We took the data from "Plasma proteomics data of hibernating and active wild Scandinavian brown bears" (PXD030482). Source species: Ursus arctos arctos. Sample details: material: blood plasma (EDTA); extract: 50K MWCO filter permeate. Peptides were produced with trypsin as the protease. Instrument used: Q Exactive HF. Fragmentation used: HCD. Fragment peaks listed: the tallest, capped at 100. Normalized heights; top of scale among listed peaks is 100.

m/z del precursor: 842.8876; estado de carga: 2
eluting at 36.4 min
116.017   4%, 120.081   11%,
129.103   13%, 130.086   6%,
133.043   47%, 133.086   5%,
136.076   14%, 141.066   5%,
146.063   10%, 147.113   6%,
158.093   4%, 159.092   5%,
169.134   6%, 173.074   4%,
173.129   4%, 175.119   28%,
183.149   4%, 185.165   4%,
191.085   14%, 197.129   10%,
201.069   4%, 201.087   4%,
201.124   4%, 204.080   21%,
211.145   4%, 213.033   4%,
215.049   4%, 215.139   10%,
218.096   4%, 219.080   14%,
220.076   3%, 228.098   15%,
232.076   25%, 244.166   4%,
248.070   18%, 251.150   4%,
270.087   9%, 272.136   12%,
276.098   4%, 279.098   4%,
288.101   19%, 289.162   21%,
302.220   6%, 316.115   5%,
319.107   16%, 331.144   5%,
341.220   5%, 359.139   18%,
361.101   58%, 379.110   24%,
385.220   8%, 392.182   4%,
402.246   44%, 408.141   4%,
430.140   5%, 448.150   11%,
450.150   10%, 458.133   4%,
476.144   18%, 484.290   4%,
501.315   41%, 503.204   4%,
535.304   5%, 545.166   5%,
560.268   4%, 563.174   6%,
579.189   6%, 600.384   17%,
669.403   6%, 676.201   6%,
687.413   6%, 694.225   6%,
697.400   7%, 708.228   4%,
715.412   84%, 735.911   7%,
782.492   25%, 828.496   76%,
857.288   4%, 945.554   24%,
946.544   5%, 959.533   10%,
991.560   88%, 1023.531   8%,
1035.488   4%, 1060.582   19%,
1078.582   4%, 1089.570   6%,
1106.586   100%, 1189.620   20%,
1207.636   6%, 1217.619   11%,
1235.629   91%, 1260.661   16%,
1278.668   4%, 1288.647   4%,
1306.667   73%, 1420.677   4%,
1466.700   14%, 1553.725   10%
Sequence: MSC(cam)AEDYLS(fo)VVLNR (highly likely, 90%)
Mods: carbamidomethylation on C3 and formylation on S9
Elemental formula: C70H113N19O25S2
Explained intensity: 72%
Bonds covered: 13 of 13
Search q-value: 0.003
Measured neutral mass: 1683.761 Da
Fragment ions: immonium C(cam) at 133.043, immonium Y at 136.076, y1-NH3 at 158.093, y1 at 175.119, a2 at 191.085, b2-H2O at 201.069, int. AE at 201.087, int. C(cam)A-CO at 204.080, b2 at 219.080, int. SC(cam)-CO at 220.076, int. C(cam)A at 232.076, int. SC(cam) at 248.070, y2-NH3 at 272.136, int. DY at 279.098, y2 at 289.162, int. AED at 316.115, int. SC(cam)A at 319.107, b3-H2O at 361.101, b3 at 379.110, y3-NH3 at 385.220, int. DYL at 392.182, y3 at 402.246, int. EDY at 408.141, int. SC(cam)AE at 448.150, b4 at 450.150, int. C(cam)AED at 476.144, y4-NH3 at 484.290, y4 at 501.315, b5 at 579.189, y5 at 600.384, b6-H2O at 676.201, b6 at 694.225, y6-H2O at 697.400, y6 at 715.412, y7 at 828.496, b7 at 857.288, y8 at 991.560, y9-NH3 at 1089.570, y9 at 1106.586, y10-H2O at 1217.619, y10 at 1235.629, y11-H2O at 1288.647, y11 at 1306.667, y12 at 1466.700, y13 at 1553.725